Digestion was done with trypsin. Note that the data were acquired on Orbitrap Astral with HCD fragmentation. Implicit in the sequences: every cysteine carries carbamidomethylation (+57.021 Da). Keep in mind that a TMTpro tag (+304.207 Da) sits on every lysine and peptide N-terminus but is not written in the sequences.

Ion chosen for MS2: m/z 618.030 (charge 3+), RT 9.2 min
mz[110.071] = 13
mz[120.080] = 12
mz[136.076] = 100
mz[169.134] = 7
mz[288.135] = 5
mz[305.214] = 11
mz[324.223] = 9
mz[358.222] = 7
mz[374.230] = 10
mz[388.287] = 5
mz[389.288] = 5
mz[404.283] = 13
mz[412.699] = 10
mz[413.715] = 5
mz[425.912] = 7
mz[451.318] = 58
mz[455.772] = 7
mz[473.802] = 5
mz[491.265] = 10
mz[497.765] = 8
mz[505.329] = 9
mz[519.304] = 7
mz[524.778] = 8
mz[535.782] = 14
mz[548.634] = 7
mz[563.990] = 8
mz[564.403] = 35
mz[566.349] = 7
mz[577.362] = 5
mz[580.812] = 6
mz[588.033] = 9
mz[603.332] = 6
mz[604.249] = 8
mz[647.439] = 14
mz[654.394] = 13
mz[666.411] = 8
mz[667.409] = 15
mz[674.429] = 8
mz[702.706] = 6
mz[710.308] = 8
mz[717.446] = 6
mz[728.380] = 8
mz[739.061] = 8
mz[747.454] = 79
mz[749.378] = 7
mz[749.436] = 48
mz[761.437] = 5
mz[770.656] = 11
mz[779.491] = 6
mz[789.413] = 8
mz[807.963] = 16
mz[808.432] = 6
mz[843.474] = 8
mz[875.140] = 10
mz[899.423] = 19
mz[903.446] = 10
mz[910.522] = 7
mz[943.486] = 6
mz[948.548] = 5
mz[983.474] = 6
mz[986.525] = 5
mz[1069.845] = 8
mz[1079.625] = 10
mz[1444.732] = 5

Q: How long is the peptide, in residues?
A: Residues: 10.

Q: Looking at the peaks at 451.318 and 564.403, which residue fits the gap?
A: The step is 113.085; leucine or isoleucine (L/I) has residue mass 113.084 and matches it.

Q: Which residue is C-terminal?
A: The residue is lysine (K).

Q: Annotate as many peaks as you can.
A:
m/z 451.32: y1 +K
m/z 564.40: y2 +L
m/z 779.49: y4 +SQ
m/z 404.28: b1 +V
m/z 505.33: b2 +T
m/z 747.45: b4 +IE
m/z 910.52: b5 +Y
m/z 136.08: immonium Y
m/z 305.21: intact tag

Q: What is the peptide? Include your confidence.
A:
* VTIEYYSQLK | 0.99